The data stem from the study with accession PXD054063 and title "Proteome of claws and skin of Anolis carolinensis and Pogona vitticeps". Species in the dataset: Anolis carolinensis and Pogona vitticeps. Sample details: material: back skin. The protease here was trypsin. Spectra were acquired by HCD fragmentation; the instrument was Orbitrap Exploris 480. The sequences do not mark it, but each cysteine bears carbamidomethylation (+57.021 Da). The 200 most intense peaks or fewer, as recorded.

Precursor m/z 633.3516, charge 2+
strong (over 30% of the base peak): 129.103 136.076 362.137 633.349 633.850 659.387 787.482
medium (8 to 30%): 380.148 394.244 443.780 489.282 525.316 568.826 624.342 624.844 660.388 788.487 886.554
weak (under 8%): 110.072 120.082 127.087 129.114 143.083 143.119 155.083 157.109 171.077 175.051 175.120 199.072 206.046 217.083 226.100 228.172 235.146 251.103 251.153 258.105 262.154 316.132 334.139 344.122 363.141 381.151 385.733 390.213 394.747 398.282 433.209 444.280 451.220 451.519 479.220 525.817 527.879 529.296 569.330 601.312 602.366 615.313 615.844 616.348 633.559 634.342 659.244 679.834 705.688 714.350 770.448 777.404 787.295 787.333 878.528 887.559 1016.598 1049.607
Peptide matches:
- ESYVKGLVQSR | 99%
PTMs: none
Molecular formula: C55H92N16O18
Calculated mass: 1264.6776 Da
Precursor error: +8.8 ppm
Intensity explained: 83%
Taxon: Pogona vitticeps
Measured neutral mass: 1264.689 Da
Order taken from the database: none
What each peak is: y1 = 175.120, y2 = 262.154, y3 = 390.213, y4 = 489.282, y5 = 602.366, y6 = 659.387, y7 = 787.482, y7^2 = 394.244, y8 = 886.554, y8^2 = 443.780, y9 = 1049.607, y9^2 = 525.316, y10^2 = 568.826, b2 = 217.083, b3 = 380.148, b4 = 479.220, y1-H2O = 157.109, y7-NH3 = 770.448, y7-NH3^2 = 385.733, b2-H2O = 199.072, b3-H2O = 362.137, a4 = 451.220, p-H2O^2 = 624.342, p^2 = 633.349, VK internal = 228.172, SY internal = 251.103, VKGL internal = 398.282, immonium R = 129.114, immonium Y = 136.076, b3-H2O 13C = 363.141, b3 13C = 381.151, y7^2 13C = 394.747, y8^2 13C = 444.280, y9^2 13C = 525.817, y10^2 13C = 569.330, p-H2O^2 13C = 624.844, p^2 13C = 633.850, y6 13C = 660.388, y7 13C = 788.487, y8 13C = 887.559